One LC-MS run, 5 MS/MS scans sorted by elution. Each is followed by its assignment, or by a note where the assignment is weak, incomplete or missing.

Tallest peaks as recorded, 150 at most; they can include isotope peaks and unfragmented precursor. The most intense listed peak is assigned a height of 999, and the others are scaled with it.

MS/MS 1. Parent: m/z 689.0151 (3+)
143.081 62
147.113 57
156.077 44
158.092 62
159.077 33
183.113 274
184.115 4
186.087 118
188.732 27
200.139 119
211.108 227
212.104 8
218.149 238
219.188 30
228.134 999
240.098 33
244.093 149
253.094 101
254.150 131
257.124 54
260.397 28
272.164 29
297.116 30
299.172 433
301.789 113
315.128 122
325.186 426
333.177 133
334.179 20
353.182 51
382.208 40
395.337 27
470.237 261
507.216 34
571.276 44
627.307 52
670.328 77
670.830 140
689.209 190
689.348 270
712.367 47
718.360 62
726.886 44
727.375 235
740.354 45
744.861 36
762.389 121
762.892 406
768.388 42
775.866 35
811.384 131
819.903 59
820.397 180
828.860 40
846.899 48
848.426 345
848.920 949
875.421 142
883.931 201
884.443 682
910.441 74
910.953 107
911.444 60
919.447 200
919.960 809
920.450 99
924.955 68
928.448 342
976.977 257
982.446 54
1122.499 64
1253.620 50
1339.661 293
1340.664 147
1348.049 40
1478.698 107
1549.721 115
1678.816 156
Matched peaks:
147.113 → y1 +K
218.149 → y2 +A
333.177 → y3 +D
470.237 → y4 +H
712.367 → y6 +NK
928.448 → y8 +SE
1339.661 → y12
670.328 → y12^2
726.886 → y13^2 +I
762.389 → y14^2 +A
819.903 → y15^2 +D
848.426 → y16^2 +G
883.931 → y17^2 +A
919.447 → y18^2 +A
228.134 → b2 +LN
299.172 → b3 +A
910.441 → b10
718.360 → y13-NH3^2
811.384 → y15-NH3^2
1678.816 → y16-NH3
875.421 → y17-NH3^2
910.953 → y18-NH3^2
211.108 → b2-NH3
353.182 → b4-NH3
200.139 → a2
143.081 → int(AA)
158.092 → int(NA-CO)
186.087 → int(NA)
244.093 → int(EN)
253.094 → int(HD)
257.124 → int(NAA)
315.128 → int(AAGD)
325.186 → int(D(-18.01)KV)
334.179 → y3 iso1
911.444 → b10 iso1
1340.664 → y12 iso1
Leading candidate: LNAAGDAISD(-18.01)KVSENKHDAK
Confidence: 65%
Also possible: LNAAGDAIS(-18.01)DKVSENKHDAK, 15%
Measured neutral mass: 2064.023 Da

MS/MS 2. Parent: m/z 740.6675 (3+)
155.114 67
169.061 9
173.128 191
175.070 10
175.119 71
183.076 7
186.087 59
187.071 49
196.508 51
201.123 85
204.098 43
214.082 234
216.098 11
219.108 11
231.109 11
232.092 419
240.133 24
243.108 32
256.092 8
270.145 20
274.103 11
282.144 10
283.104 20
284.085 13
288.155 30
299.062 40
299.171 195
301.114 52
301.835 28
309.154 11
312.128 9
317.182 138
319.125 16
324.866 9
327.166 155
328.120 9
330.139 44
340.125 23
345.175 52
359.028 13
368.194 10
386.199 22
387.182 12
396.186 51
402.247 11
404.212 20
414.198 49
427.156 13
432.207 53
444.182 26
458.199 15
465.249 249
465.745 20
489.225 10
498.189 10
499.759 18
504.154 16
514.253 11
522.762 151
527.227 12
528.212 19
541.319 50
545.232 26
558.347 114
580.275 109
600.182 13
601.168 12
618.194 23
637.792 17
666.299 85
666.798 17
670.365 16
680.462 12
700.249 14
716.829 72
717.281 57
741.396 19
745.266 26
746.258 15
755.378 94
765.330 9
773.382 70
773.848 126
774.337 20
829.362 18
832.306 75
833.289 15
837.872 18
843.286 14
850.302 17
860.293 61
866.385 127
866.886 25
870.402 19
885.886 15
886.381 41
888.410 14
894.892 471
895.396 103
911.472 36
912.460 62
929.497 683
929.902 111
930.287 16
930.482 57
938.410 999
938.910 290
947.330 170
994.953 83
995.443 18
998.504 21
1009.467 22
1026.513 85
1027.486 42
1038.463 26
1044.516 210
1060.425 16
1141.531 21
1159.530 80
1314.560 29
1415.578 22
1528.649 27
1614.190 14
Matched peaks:
175.119 → y1 +R
558.347 → y5
929.497 → y9
465.249 → y9^2
1044.516 → y10 +N(+0.98)
522.762 → y10^2
1159.530 → y11 +D
580.275 → y11^2
637.792 → y12^2 +D
666.299 → y13^2 +G
716.829 → y14^2 +T
773.848 → y15^2 +N
837.872 → y16^2 +Q
866.385 → y17^2 +G
894.892 → y18^2 +G
938.410 → y19^2 +S
994.953 → y20^2 +I
1038.463 → y21^2 +S
232.092 → b3 +SGS
345.175 → b4 +I
432.207 → b5 +S
489.225 → b6 +G
541.319 → y5-NH3
670.365 → y6-NH3
911.472 → y9-H2O
912.460 → y9-NH3
1026.513 → y10-H2O
1027.486 → y10-NH3
514.253 → y10-NH3^2
1141.531 → y11-H2O
1314.560 → y13-NH3
765.330 → y15-NH3^2
829.362 → y16-NH3^2
885.886 → y18-H2O^2
886.381 → y18-NH3^2
929.902 → y19-NH3^2
214.082 → b3-H2O
327.166 → b4-H2O
414.198 → b5-H2O
204.098 → a3
317.182 → a4
404.212 → a5
169.061 → int(EG-H2O)
173.128 → int(SI-CO)
186.087 → int(GQ)
187.071 → int(EG)
201.123 → int(SI)
216.098 → int(NT)
243.108 → int(QN)
256.092 → int(TGD-H2O)
270.145 → int(SIS-H2O)
274.103 → int(TGD)
288.155 → int(SIS)
330.139 → int(SGGQ)
666.798 → y13^2 iso1
866.886 → y17^2 iso1
895.396 → y18^2 iso1
938.910 → y19^2 iso1
Leading candidate: SGSISGGQNTGDDN(+0.98)GNAEGGLRR
Confidence: 99%
Also possible: n/a
Theoretical neutral mass: 2218.9799 Da; Explained intensity: 77%; Species: Sordaria macrospora; Measured neutral mass: 2218.981 Da

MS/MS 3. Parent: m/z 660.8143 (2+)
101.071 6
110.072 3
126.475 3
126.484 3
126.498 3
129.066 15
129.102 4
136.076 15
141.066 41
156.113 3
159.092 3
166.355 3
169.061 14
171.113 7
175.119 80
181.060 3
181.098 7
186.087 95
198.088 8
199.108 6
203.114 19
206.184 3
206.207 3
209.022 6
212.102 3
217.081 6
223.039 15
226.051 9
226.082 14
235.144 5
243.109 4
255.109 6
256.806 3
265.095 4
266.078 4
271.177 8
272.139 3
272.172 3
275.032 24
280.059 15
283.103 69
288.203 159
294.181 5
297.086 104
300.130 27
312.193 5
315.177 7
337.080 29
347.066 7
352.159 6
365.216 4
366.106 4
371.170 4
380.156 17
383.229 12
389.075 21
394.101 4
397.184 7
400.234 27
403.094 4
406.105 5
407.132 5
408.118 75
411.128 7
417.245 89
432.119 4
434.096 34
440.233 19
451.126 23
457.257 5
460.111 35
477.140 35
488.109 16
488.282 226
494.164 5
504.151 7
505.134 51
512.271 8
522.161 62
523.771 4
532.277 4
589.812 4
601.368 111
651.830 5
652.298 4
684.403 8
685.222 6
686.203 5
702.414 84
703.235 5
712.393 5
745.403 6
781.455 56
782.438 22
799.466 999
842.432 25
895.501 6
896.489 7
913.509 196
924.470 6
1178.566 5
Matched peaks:
175.119 → y1 +R
288.203 → y2 +I
417.245 → y3 +E
488.282 → y4 +A
601.368 → y5 +L
702.414 → y6 +T
799.466 → y7 +P
400.234 → y7^2
913.509 → y8 +N
457.257 → y8^2
223.039 → b2 +AC(+47.98)
280.059 → b3 +G
408.118 → b4 +Q
522.161 → b5 +N
271.177 → y2-NH3
684.403 → y6-H2O
781.455 → y7-H2O
782.438 → y7-NH3
895.501 → y8-H2O
896.489 → y8-NH3
504.151 → b5-H2O
505.134 → b5-NH3
703.235 → b7-NH3
494.164 → a5
652.298 → precursor-NH3^2
171.113 → int(PT-CO)
181.098 → int(PT-H2O)
186.087 → int(GQ)
199.108 → int(PT)
209.022 → int(C(+47.98)G)
212.102 → int(NP)
243.109 → int(QN)
294.181 → int(PTL-H2O)
300.130 → int(GQN)
312.193 → int(PTL)
337.080 → int(C(+47.98)GQ)
383.229 → int(PTLA)
397.184 → int(GQNP)
451.126 → int(C(+47.98)GQN)
512.271 → int(PTLAE)
101.071 → imm(Q)
Leading candidate: AC(+47.98)GQNPTLAEIR
Confidence: 90%
Also possible: n/a
Theoretical neutral mass: 1319.6140 Da; Explained intensity: 78%; Species: Sordaria macrospora; Measured neutral mass: 1319.614 Da

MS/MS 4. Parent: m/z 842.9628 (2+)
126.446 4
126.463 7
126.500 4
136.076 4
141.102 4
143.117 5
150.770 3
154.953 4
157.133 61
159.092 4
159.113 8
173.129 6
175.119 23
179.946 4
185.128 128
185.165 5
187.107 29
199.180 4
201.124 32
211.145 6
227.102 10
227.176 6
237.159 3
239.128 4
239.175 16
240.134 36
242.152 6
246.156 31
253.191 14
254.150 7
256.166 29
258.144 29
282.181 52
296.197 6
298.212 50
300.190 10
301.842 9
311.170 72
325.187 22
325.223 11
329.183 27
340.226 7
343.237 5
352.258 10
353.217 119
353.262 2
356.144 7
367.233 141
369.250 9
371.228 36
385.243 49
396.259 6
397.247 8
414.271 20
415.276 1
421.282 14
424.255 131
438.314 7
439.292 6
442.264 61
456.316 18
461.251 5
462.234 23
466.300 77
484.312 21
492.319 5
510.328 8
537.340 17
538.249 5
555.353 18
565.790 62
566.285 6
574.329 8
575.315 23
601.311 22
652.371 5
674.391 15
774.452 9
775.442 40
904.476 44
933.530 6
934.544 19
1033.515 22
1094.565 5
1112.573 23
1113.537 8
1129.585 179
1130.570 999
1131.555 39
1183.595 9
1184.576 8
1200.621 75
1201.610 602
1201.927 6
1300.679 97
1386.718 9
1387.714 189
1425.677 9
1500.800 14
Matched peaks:
175.119 → y1 +R
246.156 → y2 +A
462.234 → y4 +SQ(+0.98)
575.315 → y5 +L
674.391 → y6 +V
775.442 → y7 +T
904.476 → y8 +E
1033.515 → y9 +E
1130.570 → y10 +P
565.790 → y10^2
1201.610 → y11 +A
601.311 → y11^2
1300.679 → y12 +V
1387.714 → y13 +S
1500.800 → y14 +I
185.128 → b2 +AL
298.212 → b3 +I
385.243 → b4 +S
484.312 → b5 +V
555.353 → b6 +A
1112.573 → y10-H2O
1113.537 → y10-NH3
1183.595 → y11-H2O
1184.576 → y11-NH3
367.233 → b4-H2O
466.300 → b5-H2O
537.340 → b6-H2O
157.133 → a2
456.316 → a5
159.113 → int(SV-CO)
173.129 → int(IS-CO)
187.107 → int(SV)
199.180 → int(LI-CO)
201.124 → int(IS)
227.102 → int(PE)
227.176 → int(LI)
240.134 → int(SVA-H2O)
258.144 → int(SVA)
282.181 → int(ISV-H2O)
300.190 → int(ISV)
356.144 → int(PEE)
371.228 → int(ISVA)
Leading candidate: ALISVAPEETVLSQ(+0.98)AR
Confidence: 98%
Also possible: n/a
Theoretical neutral mass: 1683.9043 Da; Explained intensity: 74%; Species: Sordaria macrospora; Measured neutral mass: 1683.911 Da

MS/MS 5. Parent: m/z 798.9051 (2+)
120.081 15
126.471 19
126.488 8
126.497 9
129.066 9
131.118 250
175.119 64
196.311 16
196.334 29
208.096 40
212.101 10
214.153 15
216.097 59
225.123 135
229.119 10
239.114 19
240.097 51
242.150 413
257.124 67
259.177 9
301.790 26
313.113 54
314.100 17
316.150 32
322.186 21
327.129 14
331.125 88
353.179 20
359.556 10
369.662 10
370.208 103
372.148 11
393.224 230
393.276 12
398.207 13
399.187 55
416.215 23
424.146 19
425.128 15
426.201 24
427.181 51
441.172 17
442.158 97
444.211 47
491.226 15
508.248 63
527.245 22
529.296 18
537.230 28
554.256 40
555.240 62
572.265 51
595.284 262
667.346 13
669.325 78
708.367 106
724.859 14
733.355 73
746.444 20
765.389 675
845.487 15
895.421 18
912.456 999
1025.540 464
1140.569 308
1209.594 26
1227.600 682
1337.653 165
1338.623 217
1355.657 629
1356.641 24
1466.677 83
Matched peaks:
175.119 → y1 +R
322.186 → y2 +F
393.224 → y3 +A
508.248 → y4 +D
595.284 → y5 +S
708.367 → y6 +L
765.389 → y7 +G
912.456 → y8 +F
1025.540 → y9 +I
1140.569 → y10 +D
1227.600 → y11 +S
1355.657 → y12 +Q
242.150 → b2 +LQ
370.208 → b3 +Q
572.265 → b5 +SD
491.226 → y4-NH3
1209.594 → y11-H2O
1337.653 → y12-H2O
1338.623 → y12-NH3
669.325 → y12-H2O^2
1466.677 → y13-NH3
733.355 → y13-H2O^2
225.123 → b2-NH3
353.179 → b3-NH3
554.256 → b5-H2O
555.240 → b5-NH3
667.346 → b6-H2O
214.153 → a2
216.097 → int(QS)
229.119 → int(DI)
257.124 → int(QQ)
313.113 → int(QSD-H2O)
316.150 → int(SDI)
331.125 → int(QSD)
444.211 → int(QSDI)
120.081 → imm(F)
Leading candidate: LQQSDIFGLSDAFR
Confidence: 99%
Also possible: n/a
Theoretical neutral mass: 1595.7944 Da; Explained intensity: 86%; Species: Sordaria macrospora; Measured neutral mass: 1595.796 Da; Cleavage: one end was not made by the enzyme

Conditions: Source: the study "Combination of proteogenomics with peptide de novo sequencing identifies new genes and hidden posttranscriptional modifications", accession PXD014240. Material from Sordaria macrospora was analysed. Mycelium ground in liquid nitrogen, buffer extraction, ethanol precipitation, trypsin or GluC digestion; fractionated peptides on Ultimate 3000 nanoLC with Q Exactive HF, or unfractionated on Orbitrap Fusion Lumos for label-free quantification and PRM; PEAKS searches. Conditions of this sample: strain: R19027 (wild type); genotype: wild type; genome: PRJNA391581; material: mycelium; time: 7 days; medium: BMM liquid medium; method: trypsin digestion, pH 8. Proteins were cut into peptides with trypsin.